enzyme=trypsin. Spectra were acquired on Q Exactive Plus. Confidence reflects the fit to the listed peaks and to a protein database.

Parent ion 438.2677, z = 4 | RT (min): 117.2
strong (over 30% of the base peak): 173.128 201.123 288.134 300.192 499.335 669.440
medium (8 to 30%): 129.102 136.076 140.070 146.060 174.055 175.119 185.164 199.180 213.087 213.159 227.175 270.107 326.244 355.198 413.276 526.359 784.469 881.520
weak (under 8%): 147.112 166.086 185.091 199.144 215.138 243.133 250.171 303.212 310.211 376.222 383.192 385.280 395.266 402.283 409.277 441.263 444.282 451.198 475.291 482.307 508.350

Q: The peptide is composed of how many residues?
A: Length: 16 residues.

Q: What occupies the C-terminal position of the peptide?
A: R (arginine).

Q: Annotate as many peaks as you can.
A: y1 = 175.119, y2 = 303.212, y3 = 402.283, y4 = 499.335, y4^2 = 250.171, y6 = 669.440, y7 = 784.469, y8 = 881.520, y8^2 = 441.263, b2 = 201.123, b3 = 300.192, b4 = 413.276, b5 = 526.359, y4-17 = 482.307, b4-18 = 395.266, b5-18 = 508.350, a2 = 173.128, a4 = 385.280, internal PD-28 = 185.091, internal VI-28 = 185.164, internal VV = 199.144, internal IL-28 = 199.180, internal PD = 213.087, internal VI = 213.159, internal IE-28 = 215.138, internal IL = 227.175, internal IE = 243.133, internal PDG = 270.107, internal IPV = 310.211, internal VIL = 326.244, internal PDGI = 383.192

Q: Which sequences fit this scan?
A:
- TVVILIETPDGIPVKR (secure, 99%)

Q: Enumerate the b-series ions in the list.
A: b2, b3, b4 and b5.

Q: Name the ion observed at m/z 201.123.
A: The ion at m/z 201.123 is b2, corresponding to the first 2 residues (TV), charge 1+.